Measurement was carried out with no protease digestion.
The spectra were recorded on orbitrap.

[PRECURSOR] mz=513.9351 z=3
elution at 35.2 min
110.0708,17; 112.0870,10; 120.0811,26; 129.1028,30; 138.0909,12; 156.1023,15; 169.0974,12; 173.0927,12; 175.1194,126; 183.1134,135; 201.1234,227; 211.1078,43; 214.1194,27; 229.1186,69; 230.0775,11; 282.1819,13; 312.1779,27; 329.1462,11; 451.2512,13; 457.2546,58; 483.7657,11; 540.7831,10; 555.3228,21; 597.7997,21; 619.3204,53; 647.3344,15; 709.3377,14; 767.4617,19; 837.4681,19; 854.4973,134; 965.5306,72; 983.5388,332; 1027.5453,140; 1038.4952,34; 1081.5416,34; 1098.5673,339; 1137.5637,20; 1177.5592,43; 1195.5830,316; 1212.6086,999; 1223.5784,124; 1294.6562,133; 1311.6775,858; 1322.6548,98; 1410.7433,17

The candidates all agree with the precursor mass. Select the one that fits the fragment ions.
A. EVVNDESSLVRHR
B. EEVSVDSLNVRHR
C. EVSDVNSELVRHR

Chosen: A (EVVNDESSLVRHR). The b and y ions that match come to 10 for A, 3 for B and 6 for C.

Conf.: high, 99%
Matched peaks: [(110.0708, "imm(H)"), (112.0870, "imm(R-NH3)"), (175.1194, "y1"), (201.1234, "a2"), (211.1078, "b2-H2O"), (214.1194, "internal VN"), (229.1186, "b2"), (230.0775, "internal ND"), (312.1779, "y2"), (329.1462, "internal VND"), (451.2512, "y3-NH3"), (540.7831, "y9-H2O²⁺"), (597.7997, "y10-H2O²⁺"), (647.3344, "y11-H2O²⁺"), (767.4617, "y6"), (837.4681, "y7-NH3"), (854.4973, "y7"), (965.5306, "y8-H2O"), (983.5388, "y8"), (1081.5416, "y9-NH3"), (1098.5673, "y9"), (1195.5830, "y10-NH3"), (1212.6086, "y10"), (1294.6562, "y11-NH3"), (1311.6775, "y11"), (1410.7433, "y12")]